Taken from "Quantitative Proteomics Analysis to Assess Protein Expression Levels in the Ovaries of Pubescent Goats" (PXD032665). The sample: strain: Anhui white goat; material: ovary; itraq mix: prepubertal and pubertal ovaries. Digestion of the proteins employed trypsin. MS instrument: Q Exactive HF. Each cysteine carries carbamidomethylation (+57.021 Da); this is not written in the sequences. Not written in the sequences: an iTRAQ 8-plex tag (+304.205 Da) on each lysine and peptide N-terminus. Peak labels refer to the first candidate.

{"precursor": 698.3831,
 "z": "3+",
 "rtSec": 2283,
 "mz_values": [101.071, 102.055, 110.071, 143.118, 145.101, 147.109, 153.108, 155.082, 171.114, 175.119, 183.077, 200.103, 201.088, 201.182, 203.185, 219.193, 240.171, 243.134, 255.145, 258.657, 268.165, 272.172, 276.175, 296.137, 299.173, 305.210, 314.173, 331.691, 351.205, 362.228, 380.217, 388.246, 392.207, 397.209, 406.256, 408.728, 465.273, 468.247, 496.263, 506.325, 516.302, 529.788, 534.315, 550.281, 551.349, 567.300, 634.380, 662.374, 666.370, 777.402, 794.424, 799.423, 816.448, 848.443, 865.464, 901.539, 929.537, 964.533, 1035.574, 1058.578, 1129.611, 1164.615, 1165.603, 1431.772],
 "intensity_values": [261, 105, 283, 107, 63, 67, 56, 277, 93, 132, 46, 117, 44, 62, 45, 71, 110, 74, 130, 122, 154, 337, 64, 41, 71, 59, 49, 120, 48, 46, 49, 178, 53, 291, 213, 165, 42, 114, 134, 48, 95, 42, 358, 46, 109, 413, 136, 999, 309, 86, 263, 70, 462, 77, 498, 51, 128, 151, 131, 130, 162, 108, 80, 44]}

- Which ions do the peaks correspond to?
  175.119: y1 +R
272.172: y2 +P
496.263: y4 +SH
567.300: y5 +A
666.370: y6 +V
794.424: y7 +Q
865.464: y8 +A
964.533: y9 +V
1035.574: y10 +A
1164.615: y11 +E
1431.772: y14 +PGL
406.256: b1 +T
534.315: b2 +Q
662.374: b3 +Q
816.448: b5 +PG
929.537: b6 +L
1058.578: b7 +E
1129.611: b8 +A
255.145: y2-NH3
392.207: y3-NH3
777.402: y7-NH3
848.443: y8-NH3
799.423: b5-NH3
506.325: a2
634.380: a3
901.539: a6
143.118: internal-GL-CO
155.082: internal-PG
171.114: internal-GL
183.077: internal-EA-H2O
200.103: internal-AQ
201.088: internal-EA
243.134: internal-LE
268.165: internal-PGL
296.137: internal-ASH
299.173: internal-VAQ
314.173: internal-LEA
397.209: internal-PGLE
468.247: internal-PGLEA
101.071: Imm-Q
102.055: Imm-E
110.071: Imm-H
305.210: cleaved tag

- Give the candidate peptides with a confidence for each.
  TQQPGLEAVAQVASHPR
Reliability: firm, 99%
Alternatives: nothing close

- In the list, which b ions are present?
  b1, b2, b3, b5, b6, b7 and b8.

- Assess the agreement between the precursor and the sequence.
  theoretical_mz=698.3850; error=-2.7 ppm.

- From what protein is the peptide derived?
  alpha-1,2-Mannosidase (MAN1C1, A0A8C2NAQ5), residues 58 to 74.